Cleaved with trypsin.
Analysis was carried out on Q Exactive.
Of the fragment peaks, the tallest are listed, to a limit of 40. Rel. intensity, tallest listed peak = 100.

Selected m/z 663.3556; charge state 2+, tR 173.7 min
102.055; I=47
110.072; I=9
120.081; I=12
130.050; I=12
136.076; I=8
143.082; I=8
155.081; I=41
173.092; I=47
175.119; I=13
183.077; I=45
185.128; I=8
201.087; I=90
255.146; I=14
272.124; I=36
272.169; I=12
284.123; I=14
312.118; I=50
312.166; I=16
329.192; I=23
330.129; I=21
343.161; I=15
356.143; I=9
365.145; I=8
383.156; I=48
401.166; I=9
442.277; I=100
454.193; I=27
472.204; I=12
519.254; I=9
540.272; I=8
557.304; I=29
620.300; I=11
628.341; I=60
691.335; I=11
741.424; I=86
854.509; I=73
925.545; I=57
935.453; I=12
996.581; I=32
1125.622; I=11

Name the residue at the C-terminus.
Residue: arginine (R).

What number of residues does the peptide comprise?
A total of 13 residues.

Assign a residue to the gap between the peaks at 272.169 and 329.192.
The difference is 57.023, which corresponds to glycine (G), residue mass 57.021.

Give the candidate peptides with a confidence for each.
EAEAALLADIGPR
Confidence in the match: 0.99
Not ruled out: nothing close

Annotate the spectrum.
102.055 = a1+, 143.082 = int. AA, 155.081 = int. GP, 173.092 = a2+, 175.119 = y1+, 183.077 = b2-H2O+, 185.128 = int. AL, 201.087 = b2+, 255.146 = y2-NH3+, 272.124 = int. AEA, 272.169 = y2+, 312.118 = b3-H2O+, 312.166 = y3-NH3+, 329.192 = y3+, 330.129 = b3+, 343.161 = int. AEAA, 383.156 = b4-H2O+, 401.166 = b4+, 442.277 = y4+, 454.193 = b5-H2O+, 472.204 = b5+, 540.272 = y5-NH3+, 557.304 = y5+, 628.341 = y6+, 741.424 = y7+, 854.509 = y8+, 925.545 = y9+, 996.581 = y10+, 1125.622 = y11+

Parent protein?
Aromatic-amino-acid transaminase TyrB (tyrB, A0ABR4RGW2), residues 51 to 63.